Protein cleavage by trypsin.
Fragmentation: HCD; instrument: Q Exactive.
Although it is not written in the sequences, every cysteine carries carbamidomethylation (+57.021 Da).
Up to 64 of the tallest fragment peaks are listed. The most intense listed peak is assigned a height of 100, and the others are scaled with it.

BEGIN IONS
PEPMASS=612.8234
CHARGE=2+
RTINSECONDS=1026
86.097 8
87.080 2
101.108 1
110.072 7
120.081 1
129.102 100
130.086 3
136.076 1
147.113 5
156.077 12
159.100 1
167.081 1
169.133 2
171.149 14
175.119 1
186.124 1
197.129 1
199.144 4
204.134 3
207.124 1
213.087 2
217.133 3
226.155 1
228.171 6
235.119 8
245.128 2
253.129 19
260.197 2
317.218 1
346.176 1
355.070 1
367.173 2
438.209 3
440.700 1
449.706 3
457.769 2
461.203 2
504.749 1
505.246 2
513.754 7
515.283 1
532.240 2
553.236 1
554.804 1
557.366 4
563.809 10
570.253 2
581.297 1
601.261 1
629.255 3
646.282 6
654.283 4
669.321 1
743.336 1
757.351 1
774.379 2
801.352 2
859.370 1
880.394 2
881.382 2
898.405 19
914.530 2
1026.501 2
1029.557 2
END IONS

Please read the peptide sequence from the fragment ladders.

The neutral mass of the precursor (m/z 612.8234, 2+) is 1223.632 Da.

y ions in order from the C-terminus, measured from water plus a proton (19.018):
y1 156.077: +137.059 = H
y2 253.129: +97.052 = P
y3 367.173: +114.044 = N
y4 438.209: +71.036 = A
y5 553.236: +115.027 = D
y6 654.283: +101.047 = T
y7 801.352: +147.069 = F
y8 898.405: +97.053 = P
y9 1026.501: +128.096 = K
Beyond the last y ion, up to the whole peptide (MH+): 198.14 = a gap consistent with V + V

These singly charged ions give only part of the sequence: {198.14}KPFTDANPH.

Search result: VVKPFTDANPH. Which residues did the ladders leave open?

- VV: calculated 198.137, observed 198.14
The peptide's calculated mass is 1223.630 Da.

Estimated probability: 99%
Peak identities: imm. K = 101.11; imm. H = 110.07; imm. F = 120.08; y1 = 156.08; a2 = 171.15; b2 = 199.14; y2-H2O = 235.12; y2 = 253.13; internal PFT = 346.18; y3 = 367.17; y4 = 438.21; y8-H2O 2+ = 440.70; y8 2+ = 449.71; internal PFTD = 461.20; y9-H2O 2+ = 504.75; y9 2+ = 513.75; internal PFTDA = 532.24; y5 = 553.24; internal PFTDAN = 646.28; y6 = 654.28; y7 = 801.35; y8-H2O = 880.39; y8-NH3 = 881.38; y8 = 898.41; y9 = 1026.50